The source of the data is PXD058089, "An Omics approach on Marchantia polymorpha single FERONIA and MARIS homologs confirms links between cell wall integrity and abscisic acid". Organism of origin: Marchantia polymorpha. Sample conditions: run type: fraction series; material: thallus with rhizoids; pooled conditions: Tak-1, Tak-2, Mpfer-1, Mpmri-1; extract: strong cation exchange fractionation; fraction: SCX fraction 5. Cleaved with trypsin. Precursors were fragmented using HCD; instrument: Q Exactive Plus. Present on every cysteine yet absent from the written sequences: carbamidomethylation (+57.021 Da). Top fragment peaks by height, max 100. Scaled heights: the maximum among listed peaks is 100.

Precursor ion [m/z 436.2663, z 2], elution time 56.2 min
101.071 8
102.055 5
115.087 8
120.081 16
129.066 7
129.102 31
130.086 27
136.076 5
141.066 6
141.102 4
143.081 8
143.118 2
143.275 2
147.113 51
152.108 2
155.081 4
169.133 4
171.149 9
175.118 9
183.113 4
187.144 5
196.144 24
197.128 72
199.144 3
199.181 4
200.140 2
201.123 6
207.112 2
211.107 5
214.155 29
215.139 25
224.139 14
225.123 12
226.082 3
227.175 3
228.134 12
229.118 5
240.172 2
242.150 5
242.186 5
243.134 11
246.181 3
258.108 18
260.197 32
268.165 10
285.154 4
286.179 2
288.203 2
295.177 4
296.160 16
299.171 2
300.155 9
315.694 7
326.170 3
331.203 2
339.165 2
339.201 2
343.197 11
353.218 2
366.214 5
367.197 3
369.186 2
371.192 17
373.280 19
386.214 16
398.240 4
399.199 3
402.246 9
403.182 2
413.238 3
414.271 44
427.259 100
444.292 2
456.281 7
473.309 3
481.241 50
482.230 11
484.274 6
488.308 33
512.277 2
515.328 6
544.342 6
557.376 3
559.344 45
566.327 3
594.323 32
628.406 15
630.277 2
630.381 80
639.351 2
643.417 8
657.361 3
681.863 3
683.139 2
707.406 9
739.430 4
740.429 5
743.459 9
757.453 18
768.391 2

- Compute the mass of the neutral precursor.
  870.518 Da [(m/z − 1.00728) × 2].

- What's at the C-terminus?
  K, lysine.

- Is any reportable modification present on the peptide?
  No modifications to list.

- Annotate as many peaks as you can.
    147.113 y1 +K
  260.197 y2 +L
  373.280 y3 +I
  488.308 y4 +D
  559.344 y5 +A
  630.381 y6 +A
  315.694 y6++
  743.459 y7 +L
  242.150 b2 +QL
  129.102 y1-H2O
  130.086 y1-NH3
  242.186 y2-H2O
  224.139 b2-H2O
  225.123 b2-NH3
  295.177 b3-H2O
  296.160 b3-NH3
  366.214 b4-H2O
  367.197 b4-NH3
  481.241 b5-H2O
  594.323 b6-H2O
  707.406 b7-H2O
  101.071 a1
  214.155 a2
  427.259 p-H2O++
  115.087 internal AA-CO
  143.081 internal AA
  199.181 internal IL-CO
  201.123 internal DI-CO
  227.175 internal IL
  229.118 internal DI
  258.108 internal AAD
  300.155 internal ADI
  371.192 internal LAAD
  413.238 internal ADIL

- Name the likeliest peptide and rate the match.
  QLAADILK
Reliability: 0.99
Close rivals: nothing close
Probably mixed in: INVANIVK, charge 2, m/z 435.77; its peaks: b2 228.134, y2 246.181, b4 398.240, y4 473.309, y5 544.342, y6 643.417, y7 757.453